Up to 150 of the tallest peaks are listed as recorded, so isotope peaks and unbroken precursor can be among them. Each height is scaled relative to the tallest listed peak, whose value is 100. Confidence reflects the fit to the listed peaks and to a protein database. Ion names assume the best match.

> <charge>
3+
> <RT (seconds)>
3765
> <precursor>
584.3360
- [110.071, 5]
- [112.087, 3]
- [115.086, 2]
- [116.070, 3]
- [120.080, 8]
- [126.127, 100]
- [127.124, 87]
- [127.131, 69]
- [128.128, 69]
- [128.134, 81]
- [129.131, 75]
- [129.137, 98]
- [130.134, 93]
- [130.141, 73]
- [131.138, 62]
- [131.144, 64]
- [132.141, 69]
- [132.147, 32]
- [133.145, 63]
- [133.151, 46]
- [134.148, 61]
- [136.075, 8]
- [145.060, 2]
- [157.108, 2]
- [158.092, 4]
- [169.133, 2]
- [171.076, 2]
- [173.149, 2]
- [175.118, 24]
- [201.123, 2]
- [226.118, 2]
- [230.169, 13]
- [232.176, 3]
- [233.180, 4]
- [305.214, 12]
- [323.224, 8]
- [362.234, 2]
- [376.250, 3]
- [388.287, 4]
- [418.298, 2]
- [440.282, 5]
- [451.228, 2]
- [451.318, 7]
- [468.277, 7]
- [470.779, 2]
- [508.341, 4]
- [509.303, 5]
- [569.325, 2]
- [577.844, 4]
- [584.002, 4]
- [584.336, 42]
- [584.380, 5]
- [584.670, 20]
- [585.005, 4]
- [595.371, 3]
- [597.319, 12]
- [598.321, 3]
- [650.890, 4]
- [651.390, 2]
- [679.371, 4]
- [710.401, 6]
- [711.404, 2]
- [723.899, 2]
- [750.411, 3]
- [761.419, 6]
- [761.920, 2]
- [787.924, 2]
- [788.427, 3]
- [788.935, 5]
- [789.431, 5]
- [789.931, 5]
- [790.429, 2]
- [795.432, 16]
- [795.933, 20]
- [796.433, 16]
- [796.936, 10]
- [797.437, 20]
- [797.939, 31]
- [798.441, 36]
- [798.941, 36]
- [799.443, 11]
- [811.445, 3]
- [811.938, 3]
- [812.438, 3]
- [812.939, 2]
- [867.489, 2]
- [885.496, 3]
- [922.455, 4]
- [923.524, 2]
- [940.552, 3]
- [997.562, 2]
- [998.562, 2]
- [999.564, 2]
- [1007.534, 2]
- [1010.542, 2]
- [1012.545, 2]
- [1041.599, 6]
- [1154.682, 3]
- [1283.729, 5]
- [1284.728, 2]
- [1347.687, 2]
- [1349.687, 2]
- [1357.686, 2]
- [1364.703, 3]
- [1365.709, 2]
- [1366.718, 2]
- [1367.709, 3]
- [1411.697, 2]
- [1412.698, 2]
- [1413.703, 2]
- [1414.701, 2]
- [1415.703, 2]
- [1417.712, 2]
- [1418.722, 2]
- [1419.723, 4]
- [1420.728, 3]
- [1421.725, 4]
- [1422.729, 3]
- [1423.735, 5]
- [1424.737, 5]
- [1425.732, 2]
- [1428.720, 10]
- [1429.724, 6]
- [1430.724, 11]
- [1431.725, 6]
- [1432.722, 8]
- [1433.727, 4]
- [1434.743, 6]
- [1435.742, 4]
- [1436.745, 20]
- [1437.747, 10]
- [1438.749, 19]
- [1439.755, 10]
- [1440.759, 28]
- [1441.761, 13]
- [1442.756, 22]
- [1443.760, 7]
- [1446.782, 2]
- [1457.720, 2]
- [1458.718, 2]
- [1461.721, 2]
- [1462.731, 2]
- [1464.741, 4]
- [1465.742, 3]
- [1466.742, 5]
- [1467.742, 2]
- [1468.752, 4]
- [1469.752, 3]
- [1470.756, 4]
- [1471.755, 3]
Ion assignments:
175.118	y1 +R
451.228	y3 +FE
226.118	y3++
940.552	y5 +GK(+304.21)
470.779	y5++
1041.599	y6 +T
1154.682	y7 +L
577.844	y7++
1283.729	y8 +E
468.277	b1 +(+304.21)-Y
597.319	b2 +E
710.401	b3 +L
811.445	b4 +T
650.890	b6++ +GK(+304.21)
157.108	y1-H2O
158.092	y1-NH3
923.524	y5-NH3
440.282	a1
569.325	a2
584.336	parent+++
112.087	Imm-R-NH3
120.080	Imm-F
136.075	Imm-Y
305.214	whole tag
126.127	reporter
127.124	reporter
127.131	reporter
128.128	reporter
128.134	reporter
129.131	reporter
129.137	reporter
130.134	reporter
130.141	reporter
131.138	reporter
131.144	reporter
132.141	reporter
132.147	reporter
133.145	reporter
133.151	reporter
134.148	reporter
584.670	parent+++ isotope
585.005	parent+++ 2nd isotope
598.321	b2 isotope
651.390	b6++ isotope
711.404	b3 isotope
1284.728	y8 isotope
Proposed sequence: (+304.21)-YELTGK(+304.21)FER, firm
Calculated monoisotopic mass: 1749.9911 Da
Bonds covered: 6 of 8
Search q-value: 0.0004
Species: Homo sapiens
Order not shown by the fragments: G5-K6, F7-E8

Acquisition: Organism(s): Homo sapiens. enzyme=trypsin. Mass spectrometer: Orbitrap Exploris 480. Fragmentation method: HCD.